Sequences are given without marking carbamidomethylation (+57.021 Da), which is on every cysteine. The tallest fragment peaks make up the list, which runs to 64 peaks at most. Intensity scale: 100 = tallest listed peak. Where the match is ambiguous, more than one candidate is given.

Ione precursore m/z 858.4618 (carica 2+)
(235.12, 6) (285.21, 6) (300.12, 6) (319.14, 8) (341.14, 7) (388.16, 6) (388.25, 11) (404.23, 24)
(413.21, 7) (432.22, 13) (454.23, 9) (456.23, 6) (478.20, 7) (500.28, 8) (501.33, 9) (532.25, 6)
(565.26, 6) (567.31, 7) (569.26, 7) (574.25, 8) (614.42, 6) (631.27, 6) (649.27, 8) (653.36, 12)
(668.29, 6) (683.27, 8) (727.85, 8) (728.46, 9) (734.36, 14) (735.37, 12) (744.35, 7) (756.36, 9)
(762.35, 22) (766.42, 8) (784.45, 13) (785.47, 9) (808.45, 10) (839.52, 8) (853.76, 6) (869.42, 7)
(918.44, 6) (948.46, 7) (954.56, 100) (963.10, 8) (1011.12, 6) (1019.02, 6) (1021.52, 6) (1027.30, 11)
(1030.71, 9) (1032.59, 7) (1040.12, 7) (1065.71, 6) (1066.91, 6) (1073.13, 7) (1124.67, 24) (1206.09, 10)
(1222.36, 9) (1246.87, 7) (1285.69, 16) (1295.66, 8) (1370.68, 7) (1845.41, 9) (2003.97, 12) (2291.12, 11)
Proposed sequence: GGFGLCGIPENLIGALK (confident, 99%)
Mods: only the fixed ones
Molecular formula: C77H126N20O22S
Precursor mass error: +0.8 ppm
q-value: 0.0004
Residues whose order the peaks leave open: G1-G4, P9-E10, G14-K17
Assigned peaks:
954.56: y9
1124.67: y11
404.23: a5
762.35: b8
734.36: a8
432.22: b5
388.25: y4
501.33: y5
728.46: y7
454.23: int(IPEN)
649.27: b7
574.25: b6-H2O
319.14: b4
744.35: b8-H2O
567.31: int(PENLI)
614.42: y6
631.27: b7-H2O
388.16: int(GLCG)

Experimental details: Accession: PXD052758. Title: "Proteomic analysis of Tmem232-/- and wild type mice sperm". The sample is from Mus musculus. Sample details: material: sperm from caudal epididymis; time: 8 weeks old; multiplexed genotypes: Tmem232 knockout and wild type. Peptides were generated by digestion with trypsin. The mass spectrometer was timsTOF Pro. Multiply charged fragments may be listed at their singly charged m/z, since the data were charge-deconvoluted.